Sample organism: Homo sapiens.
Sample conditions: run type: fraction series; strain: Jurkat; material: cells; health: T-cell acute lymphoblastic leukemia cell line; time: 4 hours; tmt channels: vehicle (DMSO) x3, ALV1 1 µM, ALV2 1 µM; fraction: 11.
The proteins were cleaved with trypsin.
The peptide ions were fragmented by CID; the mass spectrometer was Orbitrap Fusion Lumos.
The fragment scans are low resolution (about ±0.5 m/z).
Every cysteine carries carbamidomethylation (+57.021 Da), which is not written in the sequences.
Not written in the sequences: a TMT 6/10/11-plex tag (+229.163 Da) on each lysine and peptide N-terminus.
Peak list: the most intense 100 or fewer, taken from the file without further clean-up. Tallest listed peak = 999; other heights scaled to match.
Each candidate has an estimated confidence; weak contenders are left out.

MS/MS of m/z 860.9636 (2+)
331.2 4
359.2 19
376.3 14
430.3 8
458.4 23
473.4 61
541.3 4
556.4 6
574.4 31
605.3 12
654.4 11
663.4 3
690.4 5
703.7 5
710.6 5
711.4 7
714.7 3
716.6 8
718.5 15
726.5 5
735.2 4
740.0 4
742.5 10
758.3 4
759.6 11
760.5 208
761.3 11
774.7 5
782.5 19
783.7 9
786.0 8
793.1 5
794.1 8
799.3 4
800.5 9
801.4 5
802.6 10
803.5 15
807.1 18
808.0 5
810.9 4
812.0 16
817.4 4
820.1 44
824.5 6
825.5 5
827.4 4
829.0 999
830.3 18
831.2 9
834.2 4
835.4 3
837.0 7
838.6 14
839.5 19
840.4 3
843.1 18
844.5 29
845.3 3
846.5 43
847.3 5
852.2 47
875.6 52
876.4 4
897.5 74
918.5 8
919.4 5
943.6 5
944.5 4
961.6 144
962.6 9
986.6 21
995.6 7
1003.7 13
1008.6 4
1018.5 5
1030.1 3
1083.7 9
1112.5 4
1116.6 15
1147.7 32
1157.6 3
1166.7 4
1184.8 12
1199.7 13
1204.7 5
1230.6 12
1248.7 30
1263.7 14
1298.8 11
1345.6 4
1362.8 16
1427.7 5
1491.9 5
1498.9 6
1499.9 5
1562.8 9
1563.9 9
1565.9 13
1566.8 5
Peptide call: EVM[Oxidation]LQN[Deamidated]GETPK
Est. probability: 0.99
Modifications: oxidation on M3 and deamidation on N6; Molecular formula: C68[13C]8H127N15[15N]2O25S; Monoisotopic mass: 1719.9119 Da; Mass error: +0.4 ppm; Explained intensity: 28%; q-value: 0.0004; Taxon: Homo sapiens; Observed mass: 1719.913 Da
Ion assignments:
  458.4 b2
  473.4 y2
  574.4 y3
  760.5 y5
  761.3 y5 M+1
  846.5 b5
  847.3 b5 M+1
  852.2 precursor-H2O++
  875.6 y6
  961.6 b6
  962.6 b6 M+1
  986.6 y7-NH3
  1147.7 b8
  1248.7 b9